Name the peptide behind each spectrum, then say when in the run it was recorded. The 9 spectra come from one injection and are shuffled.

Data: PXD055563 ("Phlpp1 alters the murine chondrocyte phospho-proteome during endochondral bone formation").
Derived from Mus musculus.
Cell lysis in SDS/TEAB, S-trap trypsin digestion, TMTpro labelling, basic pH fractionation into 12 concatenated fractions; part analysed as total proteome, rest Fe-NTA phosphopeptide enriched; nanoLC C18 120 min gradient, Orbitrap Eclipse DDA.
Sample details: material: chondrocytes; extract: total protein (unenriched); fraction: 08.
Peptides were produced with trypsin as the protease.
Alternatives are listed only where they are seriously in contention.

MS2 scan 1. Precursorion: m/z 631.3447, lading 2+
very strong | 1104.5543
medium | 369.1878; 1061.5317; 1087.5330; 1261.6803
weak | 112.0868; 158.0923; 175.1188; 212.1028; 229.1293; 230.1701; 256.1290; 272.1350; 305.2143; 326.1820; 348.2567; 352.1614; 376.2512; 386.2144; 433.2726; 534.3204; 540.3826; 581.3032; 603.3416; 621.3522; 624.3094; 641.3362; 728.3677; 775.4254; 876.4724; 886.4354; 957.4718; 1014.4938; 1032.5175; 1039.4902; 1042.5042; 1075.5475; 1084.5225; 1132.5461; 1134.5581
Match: (tmtpro)-AGTSPGTPNR
Confidence: high
Fragment assignments: 175.1188 y1 | 386.2144 y3 | 641.3362 y6 | 728.3677 y7 | 886.4354 y9 | 376.2512 b1 | 433.2726 b2 | 534.3204 b3 | 621.3522 b4 | 775.4254 b6 | 876.4724 b7 | 158.0923 y1-NH3 | 272.1350 y2-NH3 | 369.1878 y3-NH3 | 624.3094 y6-NH3 | 603.3416 b4-H2O | 348.2567 a1 | 1261.6803 parent | 256.1290 internal-PGT | 112.0868 imm. R-NH3 | 305.2143 whole tag
Recorded at 24.5 min

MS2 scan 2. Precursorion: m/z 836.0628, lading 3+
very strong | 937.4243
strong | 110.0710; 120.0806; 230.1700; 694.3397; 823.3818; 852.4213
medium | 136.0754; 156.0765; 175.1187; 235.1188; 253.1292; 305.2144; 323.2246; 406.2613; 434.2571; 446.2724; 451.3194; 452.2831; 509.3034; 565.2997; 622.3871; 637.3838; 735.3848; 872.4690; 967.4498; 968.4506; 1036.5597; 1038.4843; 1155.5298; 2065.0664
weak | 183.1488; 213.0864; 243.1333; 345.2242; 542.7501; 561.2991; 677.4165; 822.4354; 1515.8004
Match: (tmtpro)-EMEENFALEAANYEDTIGR
Confidence: high
Fragment assignments: 175.1187 y1 | 345.2242 y3 | 446.2724 y4 | 561.2991 y5 | 967.4498 y8 | 1038.4843 y9 | 434.2571 b1 | 565.2997 b2 | 694.3397 b3 | 823.3818 b4 | 937.4243 b5 | 1155.5298 b7 | 406.2613 a1 | 243.1333 internal-LE | 120.0806 imm. F | 136.0754 imm. Y | 305.2144 whole tag | 968.4506 y8+i
Recorded at 92.5 min

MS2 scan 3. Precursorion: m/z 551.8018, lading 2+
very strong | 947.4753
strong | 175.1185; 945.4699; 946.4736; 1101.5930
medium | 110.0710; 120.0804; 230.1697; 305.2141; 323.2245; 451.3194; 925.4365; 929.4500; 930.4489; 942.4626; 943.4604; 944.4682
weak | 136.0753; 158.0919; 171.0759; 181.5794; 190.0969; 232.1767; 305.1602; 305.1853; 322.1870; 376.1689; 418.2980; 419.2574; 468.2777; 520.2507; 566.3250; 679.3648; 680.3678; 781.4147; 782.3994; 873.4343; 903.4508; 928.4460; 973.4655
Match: (tmtpro)-GGFNTFR
Confidence: high
Fragment assignments: 175.1185 y1 | 322.1870 y2 | 419.2574 b2 | 566.3250 b3 | 680.3678 b4 | 781.4147 b5 | 158.0919 y1-NH3 | 305.1602 y2-NH3 | 520.2507 y4-NH3 | 120.0804 imm. F | 305.2141 whole tag
Recorded at 56.5 min

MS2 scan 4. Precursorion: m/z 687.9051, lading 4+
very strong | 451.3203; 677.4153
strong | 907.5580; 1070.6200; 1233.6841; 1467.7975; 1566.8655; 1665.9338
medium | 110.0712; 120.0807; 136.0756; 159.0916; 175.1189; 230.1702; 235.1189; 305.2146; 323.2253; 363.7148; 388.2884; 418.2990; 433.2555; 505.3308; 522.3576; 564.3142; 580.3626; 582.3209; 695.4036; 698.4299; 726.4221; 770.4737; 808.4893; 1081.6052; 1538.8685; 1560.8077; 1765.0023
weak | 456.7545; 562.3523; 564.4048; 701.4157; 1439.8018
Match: (tmtpro)-NYLLVYYPHVVVPPLPEK(tmtpro)
Confidence: high
Fragment assignments: 451.3203 y1 | 580.3626 y2 | 677.4153 y3 | 582.3209 b2 | 695.4036 b3 | 808.4893 b4 | 907.5580 b5 | 1070.6200 b6 | 1233.6841 b7 | 1467.7975 b9 | 1566.8655 b10 | 1665.9338 b11 | 1765.0023 b12 | 562.3523 y2-H2O | 564.3142 b2-H2O | 1439.8018 a9 | 1538.8685 a10 | 235.1189 internal-PH | 433.2555 internal-PHVV | 110.0712 imm. H | 136.0756 imm. Y | 305.2146 whole tag
Recorded at 113.1 min

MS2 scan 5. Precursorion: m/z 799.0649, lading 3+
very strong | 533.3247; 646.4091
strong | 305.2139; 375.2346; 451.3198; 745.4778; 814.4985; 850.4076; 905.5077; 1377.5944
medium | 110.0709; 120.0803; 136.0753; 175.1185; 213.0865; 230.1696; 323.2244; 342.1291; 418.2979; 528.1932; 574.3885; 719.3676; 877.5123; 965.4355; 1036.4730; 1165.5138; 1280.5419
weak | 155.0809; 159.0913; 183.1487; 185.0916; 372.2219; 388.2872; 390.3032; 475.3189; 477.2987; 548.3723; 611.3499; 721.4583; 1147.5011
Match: (tmtpro)-LDIVC(cam)IPDEADMGTADSLR
Confidence: high
Fragment assignments: 175.1185 y1 | 375.2346 y3 | 719.3676 y7 | 850.4076 y8 | 965.4355 y9 | 1036.4730 y10 | 1165.5138 y11 | 1280.5419 y12 | 1377.5944 y13 | 418.2979 b1 | 533.3247 b2 | 646.4091 b3 | 745.4778 b4 | 905.5077 b5 | 1147.5011 y11-H2O | 390.3032 a1 | 877.5123 a5 | 185.0916 internal-PD-CO | 213.0865 internal-PD | 342.1291 internal-PDE | 528.1932 internal-PDEAD | 305.2139 whole tag
Recorded at 107.1 min

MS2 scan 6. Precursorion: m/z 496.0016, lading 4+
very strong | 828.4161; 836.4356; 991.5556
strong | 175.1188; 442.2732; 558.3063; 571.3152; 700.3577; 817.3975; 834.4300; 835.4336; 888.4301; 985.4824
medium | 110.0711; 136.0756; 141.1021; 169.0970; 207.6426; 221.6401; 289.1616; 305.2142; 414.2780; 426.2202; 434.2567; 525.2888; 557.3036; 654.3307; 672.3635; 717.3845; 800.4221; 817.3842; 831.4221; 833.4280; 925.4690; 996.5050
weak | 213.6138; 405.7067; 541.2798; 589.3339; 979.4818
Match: (tmtpro)-HEEQPAPAYEVHNR
Confidence: high
Fragment assignments: 175.1188 y1 | 289.1616 y2 | 426.2202 y3 | 213.6138 y3(2+) | 525.2888 y4 | 654.3307 y5 | 817.3975 y6 | 888.4301 y7 | 985.4824 y8 | 442.2732 b1 | 221.6401 b1(2+) | 571.3152 b2 | 700.3577 b3 | 828.4161 b4 | 925.4690 b5 | 996.5050 b6 | 405.7067 b4-H2O(2+) | 979.4818 b6-NH3 | 414.2780 a1 | 672.3635 a3 | 800.4221 a4 | 141.1021 internal-PA-CO | 169.0970 internal-PA | 110.0711 imm. H | 136.0756 imm. Y | 305.2142 whole tag
Recorded at 29.6 min

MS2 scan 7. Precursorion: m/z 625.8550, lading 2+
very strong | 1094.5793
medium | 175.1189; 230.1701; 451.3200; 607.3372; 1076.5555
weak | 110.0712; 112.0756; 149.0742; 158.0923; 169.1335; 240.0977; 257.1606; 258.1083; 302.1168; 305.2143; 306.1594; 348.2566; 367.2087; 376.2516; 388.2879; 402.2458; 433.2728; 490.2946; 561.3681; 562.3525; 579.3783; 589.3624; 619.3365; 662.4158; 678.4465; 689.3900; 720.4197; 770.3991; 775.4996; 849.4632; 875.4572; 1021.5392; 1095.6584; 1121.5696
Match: (tmtpro)-ASSGLEQVR
Confidence: high
Fragment assignments: 175.1189 y1 | 402.2458 y3 | 875.4572 y8 | 376.2516 b1 | 607.3372 b4 | 720.4197 b5 | 849.4632 b6 | 158.0923 y1-NH3 | 257.1606 y2-NH3 | 348.2566 a1 | 305.2143 whole tag
Recorded at 43.2 min

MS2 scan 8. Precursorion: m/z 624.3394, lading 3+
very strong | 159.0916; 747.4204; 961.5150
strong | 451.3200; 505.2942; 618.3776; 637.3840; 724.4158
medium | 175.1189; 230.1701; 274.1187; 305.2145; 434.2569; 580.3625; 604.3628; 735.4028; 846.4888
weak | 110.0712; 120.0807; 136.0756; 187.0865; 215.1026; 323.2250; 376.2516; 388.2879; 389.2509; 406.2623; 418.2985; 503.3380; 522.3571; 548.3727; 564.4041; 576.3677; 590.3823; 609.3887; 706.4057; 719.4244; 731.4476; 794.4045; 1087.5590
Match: (tmtpro)-EALEVDWSGEK(tmtpro)
Confidence: high
Fragment assignments: 451.3200 y1 | 580.3625 y2 | 637.3840 y3 | 724.4158 y4 | 434.2569 b1 | 505.2942 b2 | 618.3776 b3 | 747.4204 b4 | 846.4888 b5 | 961.5150 b6 | 706.4057 y4-H2O | 406.2623 a1 | 590.3823 a3 | 719.4244 a4 | 215.1026 internal-VD | 274.1187 internal-WS | 159.0916 imm. W | 305.2145 whole tag
Recorded at 85.7 min

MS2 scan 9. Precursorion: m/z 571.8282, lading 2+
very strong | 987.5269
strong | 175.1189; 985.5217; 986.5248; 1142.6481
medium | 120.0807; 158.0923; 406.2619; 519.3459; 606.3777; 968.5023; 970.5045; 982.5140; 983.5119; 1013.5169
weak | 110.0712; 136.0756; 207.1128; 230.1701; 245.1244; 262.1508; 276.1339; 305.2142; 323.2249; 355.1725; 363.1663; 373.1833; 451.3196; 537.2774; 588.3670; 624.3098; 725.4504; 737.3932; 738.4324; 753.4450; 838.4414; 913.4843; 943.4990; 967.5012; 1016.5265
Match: (tmtpro)-TISFQSR
Confidence: high
Fragment assignments: 175.1189 y1 | 262.1508 y2 | 537.2774 y4 | 624.3098 y5 | 737.3932 y6 | 406.2619 b1 | 519.3459 b2 | 606.3777 b3 | 753.4450 b4 | 158.0923 y1-NH3 | 245.1244 y2-NH3 | 373.1833 y3-NH3 | 588.3670 b3-H2O | 725.4504 a4 | 1142.6481 parent | 363.1663 internal-SFQ | 120.0807 imm. F | 305.2142 whole tag
Recorded at 56.0 min